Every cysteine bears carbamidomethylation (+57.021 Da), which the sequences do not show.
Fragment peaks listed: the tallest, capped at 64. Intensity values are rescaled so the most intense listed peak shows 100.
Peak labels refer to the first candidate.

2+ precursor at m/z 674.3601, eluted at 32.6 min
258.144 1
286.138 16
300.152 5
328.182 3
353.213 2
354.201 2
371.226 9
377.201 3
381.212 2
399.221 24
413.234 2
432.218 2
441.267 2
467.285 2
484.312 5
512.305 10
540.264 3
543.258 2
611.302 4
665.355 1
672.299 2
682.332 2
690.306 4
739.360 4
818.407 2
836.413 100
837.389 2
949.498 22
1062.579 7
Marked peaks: y3 +TEK (377.201), y4 +Y (540.264), y5 +A (611.302), y6 +A (682.332), y7 +G (739.360), y8 +P (836.413), y9 +L (949.498), y10 +I (1062.579), b3 +ADV (286.138), b4 +I (399.221), b5 +L (512.305), y8-H2O (818.407), b4-H2O (381.212), a3 (258.144), a4 (371.226), a5 (484.312), parent-H2O++ (665.355), internal DVIL (441.267)
Suggested sequence: ADVILPGAAYTEK
Probability: 0.99
Molecular formula: C61H98N14O20
Monoisotopic mass: 1346.7082 Da
Bonds covered: 8 of 12
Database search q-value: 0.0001
Protein match: NADH-quinone oxidoreductase (nuoG, A0A0H3C8S6)
Protein positions: 547-559
Precursor neutral mass: 1346.706 Da

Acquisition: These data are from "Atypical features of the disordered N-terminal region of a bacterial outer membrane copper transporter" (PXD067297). Material from Caulobacter vibrioides NA1000 was analysed. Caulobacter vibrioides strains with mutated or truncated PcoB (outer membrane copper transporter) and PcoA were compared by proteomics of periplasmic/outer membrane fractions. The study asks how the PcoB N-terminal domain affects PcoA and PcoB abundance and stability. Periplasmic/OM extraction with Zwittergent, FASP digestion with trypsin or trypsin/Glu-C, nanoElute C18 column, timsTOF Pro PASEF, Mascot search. Cleavage enzyme: trypsin. Mass spectrometer: timsTOF Pro.